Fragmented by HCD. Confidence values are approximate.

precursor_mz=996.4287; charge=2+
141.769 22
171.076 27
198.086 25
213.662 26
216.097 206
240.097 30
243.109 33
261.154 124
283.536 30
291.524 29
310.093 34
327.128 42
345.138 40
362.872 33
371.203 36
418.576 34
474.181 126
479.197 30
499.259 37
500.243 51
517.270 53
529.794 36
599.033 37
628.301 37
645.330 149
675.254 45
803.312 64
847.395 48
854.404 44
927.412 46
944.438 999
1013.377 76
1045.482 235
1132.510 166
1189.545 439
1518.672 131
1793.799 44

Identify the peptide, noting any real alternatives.
  NTEESNQGSTPSDQQQNK 0.99

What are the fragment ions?
261.154: y2; 517.270: y4; 645.330: y5; 847.395: y7; 944.438: y8; 1045.482: y9; 1132.510: y10; 1189.545: y11; 1518.672: y14; 216.097: b2; 345.138: b3; 474.181: b4; 675.254: b6; 803.312: b7; 371.203: y3-18; 499.259: y4-18; 500.243: y4-17; 628.301: y5-17; 927.412: y8-17; 198.086: b2-18; 327.128: b3-18; 243.109: int. NQ